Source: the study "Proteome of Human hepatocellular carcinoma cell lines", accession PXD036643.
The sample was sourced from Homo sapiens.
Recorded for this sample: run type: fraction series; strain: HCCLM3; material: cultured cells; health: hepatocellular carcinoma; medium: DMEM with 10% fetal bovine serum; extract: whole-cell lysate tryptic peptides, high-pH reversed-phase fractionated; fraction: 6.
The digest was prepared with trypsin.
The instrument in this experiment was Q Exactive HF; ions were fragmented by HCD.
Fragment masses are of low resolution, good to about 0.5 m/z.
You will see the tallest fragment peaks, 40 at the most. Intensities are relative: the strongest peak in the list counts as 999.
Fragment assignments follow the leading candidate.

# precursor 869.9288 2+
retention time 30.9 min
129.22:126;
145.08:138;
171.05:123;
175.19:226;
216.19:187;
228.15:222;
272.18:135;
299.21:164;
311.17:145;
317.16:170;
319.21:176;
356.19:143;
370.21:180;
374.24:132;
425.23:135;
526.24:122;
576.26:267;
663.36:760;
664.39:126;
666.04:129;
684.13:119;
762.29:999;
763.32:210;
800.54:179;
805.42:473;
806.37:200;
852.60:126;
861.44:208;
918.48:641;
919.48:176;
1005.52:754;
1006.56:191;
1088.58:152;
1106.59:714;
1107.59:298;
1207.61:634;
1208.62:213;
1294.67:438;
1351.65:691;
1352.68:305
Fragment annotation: y1 +R 175.19 | y3 +GS 319.21 | y6 +GSL 576.26 | y7 +S 663.36 | y8 +V 762.29 | y9 +V 861.44 | y10 +G 918.48 | y11 +S 1005.52 | y12 +T 1106.59 | y13 +T 1207.61 | y14 +S 1294.67 | y15 +G 1351.65 | b4 317.16 | y12-H2O 1088.58 | b4-H2O 299.21 | b5-H2O 370.21 | a2 145.08 | y7 13C 664.39 | y8 13C 763.32 | y10 13C 919.48 | y11 13C 1006.56 | y12 13C 1107.59 | y13 13C 1208.62 | y15 13C 1352.68
Proposed peptides:
1. ATSGAGSTTSGVVSGSLGSR - high, 99%
Calculated monoisotopic mass: 1737.8493 Da
Share of listed intensity explained: 77%
Bonds covered: 13 of 19
Measured neutral mass: 1737.843 Da
Residues the ladder does not order: A1-G4, G15-L17, G18-S19